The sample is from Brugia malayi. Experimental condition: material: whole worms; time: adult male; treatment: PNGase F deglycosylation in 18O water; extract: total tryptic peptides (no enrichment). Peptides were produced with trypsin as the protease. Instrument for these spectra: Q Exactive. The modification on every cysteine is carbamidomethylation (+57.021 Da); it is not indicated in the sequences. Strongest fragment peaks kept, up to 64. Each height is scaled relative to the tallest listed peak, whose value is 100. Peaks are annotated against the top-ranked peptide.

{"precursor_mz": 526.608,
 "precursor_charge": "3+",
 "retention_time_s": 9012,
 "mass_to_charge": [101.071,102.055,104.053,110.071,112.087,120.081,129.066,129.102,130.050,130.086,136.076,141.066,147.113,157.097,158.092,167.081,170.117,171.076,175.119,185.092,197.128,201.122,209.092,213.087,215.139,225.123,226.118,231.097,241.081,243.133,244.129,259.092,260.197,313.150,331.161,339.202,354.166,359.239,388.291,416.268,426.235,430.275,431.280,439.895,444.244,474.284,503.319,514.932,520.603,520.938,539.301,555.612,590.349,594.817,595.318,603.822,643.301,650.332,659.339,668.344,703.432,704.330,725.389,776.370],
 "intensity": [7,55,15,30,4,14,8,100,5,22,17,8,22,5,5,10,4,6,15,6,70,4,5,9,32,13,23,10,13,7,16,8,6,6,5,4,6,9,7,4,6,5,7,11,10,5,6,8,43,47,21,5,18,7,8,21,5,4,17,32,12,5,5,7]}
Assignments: 102.055 is a(1), 104.053 is Imm-M, 129.102 is y(1)-H2O, 130.086 is y(1)-NH3, 147.113 is y(1), 201.122 is internal LS, 215.139 is a(2), 225.123 is b(2)-H2O, 231.097 is internal EE-CO, 241.081 is internal EE-H2O, 243.133 is b(2), 244.129 is internal DK, 259.092 is internal EE, 260.197 is y(2), 313.150 is internal SDK-H2O, 331.161 is internal SDK, 354.166 is b(3)-H2O, 388.291 is y(3), 416.268 is y(7)^2+, 444.244 is internal DKLS, 503.319 is y(4), 520.603 is parent-H2O^3+, 520.938 is parent-H2O^3+ iso1, 539.301 is y(9)^2+, 590.349 is y(5), 594.817 is y(10)-H2O^2+, 595.318 is y(10)-H2O^2+ iso1, 603.822 is y(10)^2+, 659.339 is y(11)-H2O^2+, 668.344 is y(11)^2+, 703.432 is y(6)
Assignment: ELEEMDKLSDKIK
Confidence: 0.99
Modified residues: none; Monoisotopic mass: 1576.8018 Da; Protein match: BMA-MYO-3 (Bma-myo-3, A0A1P6BIP7); Organism: Brugia malayi; Order not shown by the fragments: E1-L2, M5-D6